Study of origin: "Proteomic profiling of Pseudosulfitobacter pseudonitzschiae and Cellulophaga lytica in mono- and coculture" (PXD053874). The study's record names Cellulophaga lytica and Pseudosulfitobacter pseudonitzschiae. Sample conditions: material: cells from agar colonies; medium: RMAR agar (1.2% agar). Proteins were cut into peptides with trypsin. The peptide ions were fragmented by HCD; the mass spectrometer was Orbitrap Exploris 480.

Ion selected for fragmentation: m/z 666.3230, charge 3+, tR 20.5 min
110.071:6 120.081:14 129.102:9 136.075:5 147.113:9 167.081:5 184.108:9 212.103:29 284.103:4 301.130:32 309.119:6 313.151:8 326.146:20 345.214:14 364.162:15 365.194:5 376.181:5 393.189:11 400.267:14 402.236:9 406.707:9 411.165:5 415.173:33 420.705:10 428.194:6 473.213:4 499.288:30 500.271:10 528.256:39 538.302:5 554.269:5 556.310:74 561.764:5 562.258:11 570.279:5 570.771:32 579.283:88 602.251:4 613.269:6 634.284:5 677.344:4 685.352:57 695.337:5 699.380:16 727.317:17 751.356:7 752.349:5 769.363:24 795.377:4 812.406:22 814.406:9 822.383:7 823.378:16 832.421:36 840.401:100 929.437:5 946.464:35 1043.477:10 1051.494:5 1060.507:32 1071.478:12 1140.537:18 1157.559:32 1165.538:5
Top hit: YHNLPSGAPNNFEGPGPTK
Reliability: very strong, 99%
Chemical formula: C89H129N25O28; Calculated monoisotopic mass: 1995.9439 Da; Intensity explained: 83%; Cleavages seen: 14 of 18; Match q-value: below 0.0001; From protein: Beta-agarase (Celly_2860, F0RBM7); Taxon: Cellulophaga lytica; Precursor neutral mass: 1995.947 Da
Fragment ions:
110.071 6 imm(H)
120.081 14 imm(F)
129.102 9 y1-H2O
136.075 5 imm(Y)
147.113 9 y1
167.081 5 ?
184.108 9 internal PN-CO
212.103 29 internal PN
284.103 4 ?
301.130 32 b2
309.119 6 ?
313.151 8 internal PSGA
326.146 20 internal PNN
345.214 14 y3
364.162 15 ?
365.194 5 internal HNL
376.181 5 b7-H2O²⁺
393.189 11 ?
400.267 14 ?
402.236 9 y4
406.707 9 ?
411.165 5 ?
415.173 33 b3
420.705 10 b8²⁺
428.194 6 ?
473.213 4 internal PNNF
499.288 30 y5
500.271 10 ?
528.256 39 b4
538.302 5 y6-H2O
554.269 5 ?
556.310 74 y6
561.764 5 ?
562.258 11 ?
570.279 5 y11-H2O²⁺
570.771 32 y11-NH3²⁺
579.283 88 y11²⁺
602.251 4 ?
613.269 6 ?
634.284 5 ?
677.344 4 ?
685.352 57 y7
695.337 5 ?
699.380 16 ?
727.317 17 ?
751.356 7 b7-H2O
752.349 5 ?
769.363 24 b7
795.377 4 ?
812.406 22 a8
814.406 9 y8-H2O
822.383 7 b8-H2O
823.378 16 b8-NH3
832.421 36 y8
840.401 100 b8
929.437 5 y9-NH3
946.464 35 y9
1043.477 10 y10-NH3
1051.494 5 b10
1060.507 32 y10
1071.478 12 ?
1140.537 18 y11-NH3
1157.559 32 y11
1165.538 5 b11